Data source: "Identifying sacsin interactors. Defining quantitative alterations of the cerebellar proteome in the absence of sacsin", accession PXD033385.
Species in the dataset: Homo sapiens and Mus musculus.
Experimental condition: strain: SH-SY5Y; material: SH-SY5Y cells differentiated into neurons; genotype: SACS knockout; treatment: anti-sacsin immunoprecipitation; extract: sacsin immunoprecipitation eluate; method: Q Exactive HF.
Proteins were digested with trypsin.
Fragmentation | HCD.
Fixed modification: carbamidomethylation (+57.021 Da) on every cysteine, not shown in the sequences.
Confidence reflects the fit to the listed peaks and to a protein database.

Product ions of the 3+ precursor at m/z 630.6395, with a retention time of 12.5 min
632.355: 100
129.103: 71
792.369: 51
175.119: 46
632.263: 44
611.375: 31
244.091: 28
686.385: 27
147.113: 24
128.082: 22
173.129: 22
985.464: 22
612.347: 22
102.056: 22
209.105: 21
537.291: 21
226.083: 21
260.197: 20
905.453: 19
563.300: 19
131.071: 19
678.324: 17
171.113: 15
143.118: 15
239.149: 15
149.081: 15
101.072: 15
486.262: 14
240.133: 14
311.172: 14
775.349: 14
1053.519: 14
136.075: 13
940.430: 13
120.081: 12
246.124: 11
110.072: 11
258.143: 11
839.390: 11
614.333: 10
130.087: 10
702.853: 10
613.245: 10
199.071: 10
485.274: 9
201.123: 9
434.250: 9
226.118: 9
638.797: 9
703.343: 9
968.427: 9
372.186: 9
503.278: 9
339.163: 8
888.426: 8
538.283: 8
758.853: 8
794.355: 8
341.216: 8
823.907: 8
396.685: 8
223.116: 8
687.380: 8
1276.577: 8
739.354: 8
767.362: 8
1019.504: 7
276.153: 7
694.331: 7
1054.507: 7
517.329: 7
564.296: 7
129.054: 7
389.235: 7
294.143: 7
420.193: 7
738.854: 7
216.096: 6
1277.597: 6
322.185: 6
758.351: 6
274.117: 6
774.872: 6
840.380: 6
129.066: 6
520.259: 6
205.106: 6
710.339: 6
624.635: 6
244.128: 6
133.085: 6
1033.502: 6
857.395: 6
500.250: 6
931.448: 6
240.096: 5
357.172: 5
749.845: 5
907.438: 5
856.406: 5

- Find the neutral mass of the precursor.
  That works out to 1888.897 Da: (m/z − 1.00728) × 3.

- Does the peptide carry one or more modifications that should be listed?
  No modification to report.

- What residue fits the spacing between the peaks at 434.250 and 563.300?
  Between the peaks lies a gap of 129.050, matching glutamate (E), for which the residue mass is 129.043.

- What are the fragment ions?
  - 175.12: y1 +R
- 434.25: y3 +MK
- 563.30: y4 +E
- 678.32: y5 +D
- 792.37: y6 +N
- 396.69: y6++
- 905.45: y7 +I
- 1033.50: y8 +Q
- 1276.58: y10 +NE
- 638.80: y10++
- 702.85: y11++ +K
- 767.36: y12++ +E
- 823.91: y13++ +I
- 244.09: b2 +EN
- 357.17: b3 +I
- 857.40: b7
- 985.46: b8 +Q
- 794.36: b13++
- 775.35: y6-NH3
- 888.43: y7-NH3
- 694.33: y11-NH3++
- 758.35: y12-H2O++
- 758.85: y12-NH3++
- 226.08: b2-H2O
- 339.16: b3-H2O
- 710.34: b6-H2O
- 839.39: b7-H2O
- 840.38: b7-NH3
- 420.19: b7-H2O++
- 968.43: b8-NH3
- 102.06: a1
- 216.10: a2
- 624.64: p-H2O+++
- 372.19: int EKN
- 101.07: immonium Q

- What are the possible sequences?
  ENIEKNEQINDEMKR (confident)